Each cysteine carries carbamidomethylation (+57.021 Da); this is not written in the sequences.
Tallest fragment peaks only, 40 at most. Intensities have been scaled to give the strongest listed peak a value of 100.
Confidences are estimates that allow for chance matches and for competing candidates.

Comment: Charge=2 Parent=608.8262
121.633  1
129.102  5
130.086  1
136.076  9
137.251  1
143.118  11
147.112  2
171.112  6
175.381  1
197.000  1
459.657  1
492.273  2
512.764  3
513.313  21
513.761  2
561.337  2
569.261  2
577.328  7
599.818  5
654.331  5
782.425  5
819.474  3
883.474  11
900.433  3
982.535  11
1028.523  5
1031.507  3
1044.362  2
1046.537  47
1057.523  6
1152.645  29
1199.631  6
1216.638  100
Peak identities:
- 147.112: y1
- 654.331: y5
- 782.425: y6
- 883.474: y7
- 1046.537: y8
- 171.112: b2
- 129.102: y1-H2O
- 130.086: y1-NH3
- 819.474: y7-CH4SO
- 982.535: y8-CH4SO
- 1028.523: y8-H2O
- 143.118: a2
- 599.818: precursor-H2O++
- 1216.638: precursor
- 136.076: immonium Y
Candidate sequences:
  AVYTKMM[+15.9949]TKK: 0.55
  AVYTKM[+15.9949]MTKK: 0.40
The peaks do not settle the modification site.
Protein: Glucose-6-phosphate 1-dehydrogenase (G6PD, P11413)
Location: 399-408
Organism: Homo sapiens

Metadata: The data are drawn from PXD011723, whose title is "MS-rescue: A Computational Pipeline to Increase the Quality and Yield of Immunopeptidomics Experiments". Material from Homo sapiens was analysed. The sample: strain: Jurkat; material: cells; health: T-cell acute lymphoblastic leukemia; treatment: lysis with sodium deoxycholate; dose: 0.25% (w/v); extract: HLA class I immunoprecipitation (W6/32); fraction: pooled even fractions. Sample preparation did not include digestion with a protease. Note that the instrument was Orbitrap Fusion Lumos.